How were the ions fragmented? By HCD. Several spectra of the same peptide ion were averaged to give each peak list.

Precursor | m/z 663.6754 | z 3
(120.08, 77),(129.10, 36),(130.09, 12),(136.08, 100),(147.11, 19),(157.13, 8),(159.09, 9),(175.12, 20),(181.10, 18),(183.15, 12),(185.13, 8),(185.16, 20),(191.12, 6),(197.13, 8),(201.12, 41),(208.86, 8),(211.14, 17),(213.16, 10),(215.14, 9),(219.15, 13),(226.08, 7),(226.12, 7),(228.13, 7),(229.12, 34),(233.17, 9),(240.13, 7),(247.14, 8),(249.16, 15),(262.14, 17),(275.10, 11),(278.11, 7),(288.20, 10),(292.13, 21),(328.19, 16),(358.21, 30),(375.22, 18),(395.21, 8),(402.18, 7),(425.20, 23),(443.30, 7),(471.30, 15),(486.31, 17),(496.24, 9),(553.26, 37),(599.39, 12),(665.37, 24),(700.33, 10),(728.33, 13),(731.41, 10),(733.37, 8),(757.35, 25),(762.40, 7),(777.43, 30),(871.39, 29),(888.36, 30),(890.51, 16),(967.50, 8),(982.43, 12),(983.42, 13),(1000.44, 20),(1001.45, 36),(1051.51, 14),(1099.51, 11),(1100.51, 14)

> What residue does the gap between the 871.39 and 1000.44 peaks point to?
Observed 129.05, residue mass 129.04, matched to glutamate (E).

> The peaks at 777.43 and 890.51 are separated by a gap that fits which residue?
The gap equals 113.08 and corresponds to leucine or isoleucine (L/I), which has a residue mass of 113.08.

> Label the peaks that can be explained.
imm Y 136.08
imm F 120.08
internal VE-CO 201.12
y5 553.26
y1-H2O 129.10
internal VE 229.12
internal PLF 358.21
b6 777.43
y8 871.39
y7 757.35
y3 425.20
b2 292.13
internal IV-CO 185.16
y9 1000.44
y1 147.11
internal PL 211.14
internal KPLF 486.31
y2 262.14
b7 890.51
internal PLFI 471.30
y10 isotope 1100.51
y9-NH3 983.42
y1-NH3 130.09
internal PL-CO 183.15
y9-H2O 982.43
b2-NH3 275.10
y10 1099.51
y6 700.33
internal IV 213.16
y4 496.24

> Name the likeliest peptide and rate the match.
YQKPLFIVENGFGAYDK, high, 99%

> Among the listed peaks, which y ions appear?
y1, y2, y3, y4, y5, y6, y7, y8, y9 and y10.

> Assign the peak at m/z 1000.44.
m/z 1000.44: y9, the last 9 residues (ENGFGAYDK), charge 1+.

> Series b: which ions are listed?
b2, b6 and b7.